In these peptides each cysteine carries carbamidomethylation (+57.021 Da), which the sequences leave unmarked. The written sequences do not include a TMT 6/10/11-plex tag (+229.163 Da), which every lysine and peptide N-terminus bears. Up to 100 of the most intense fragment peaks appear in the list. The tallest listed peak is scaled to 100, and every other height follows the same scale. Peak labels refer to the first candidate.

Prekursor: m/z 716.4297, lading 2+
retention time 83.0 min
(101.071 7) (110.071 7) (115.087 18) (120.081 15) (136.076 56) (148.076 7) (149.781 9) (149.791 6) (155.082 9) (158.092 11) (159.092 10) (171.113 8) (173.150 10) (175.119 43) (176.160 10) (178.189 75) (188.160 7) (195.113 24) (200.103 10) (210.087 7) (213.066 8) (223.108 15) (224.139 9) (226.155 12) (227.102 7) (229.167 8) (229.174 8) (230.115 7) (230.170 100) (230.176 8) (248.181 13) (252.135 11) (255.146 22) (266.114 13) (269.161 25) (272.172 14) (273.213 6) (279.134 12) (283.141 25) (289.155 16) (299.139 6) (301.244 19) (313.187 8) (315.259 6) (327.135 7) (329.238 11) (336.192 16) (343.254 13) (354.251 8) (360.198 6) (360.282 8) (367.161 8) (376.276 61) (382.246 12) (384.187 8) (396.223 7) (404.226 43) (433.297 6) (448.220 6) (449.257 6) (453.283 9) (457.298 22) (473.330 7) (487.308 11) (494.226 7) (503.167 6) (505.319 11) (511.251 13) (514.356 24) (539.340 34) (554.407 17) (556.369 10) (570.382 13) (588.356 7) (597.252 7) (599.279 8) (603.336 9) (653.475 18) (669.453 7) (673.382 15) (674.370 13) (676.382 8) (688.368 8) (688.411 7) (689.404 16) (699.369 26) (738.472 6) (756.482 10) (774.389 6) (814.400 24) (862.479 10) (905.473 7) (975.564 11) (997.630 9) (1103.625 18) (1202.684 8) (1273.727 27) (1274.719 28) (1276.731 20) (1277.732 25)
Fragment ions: y(1) +R (175.12), y(2) +P (272.17), y(6) (676.38), y(8) +VS (862.48), y(9) +I (975.56), y(10) +Q (1103.63), b(1) +V (329.24), b(2) +Q (457.30), b(3) +I (570.38), b(4) +V (669.45), b(5) +S (756.48), b(8) +AIG (997.63), y(1)-NH3 (158.09), y(2)-NH3 (255.15), b(5)-H2O (738.47), a(1) (301.24), imm. Q (101.07), imm. Y (136.08), intact tag (230.17)
Plausible peptides: {"VQIVSAIGYPR": "very strong"}
Modified residues: only the fixed ones
Elemental formula: C63[13C]4H111N16[15N]O17
Theoretical neutral mass: 1430.8448 Da
Bonds covered: 8 of 10
Species: Homo sapiens
Precursor neutral mass: 1430.845 Da

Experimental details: Sampled organism(s): Homo sapiens. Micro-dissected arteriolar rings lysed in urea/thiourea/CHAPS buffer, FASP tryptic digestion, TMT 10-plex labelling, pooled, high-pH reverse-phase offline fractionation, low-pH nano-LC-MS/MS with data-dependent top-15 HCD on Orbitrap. Proteolysis: trypsin. Acquired on Q Exactive with HCD.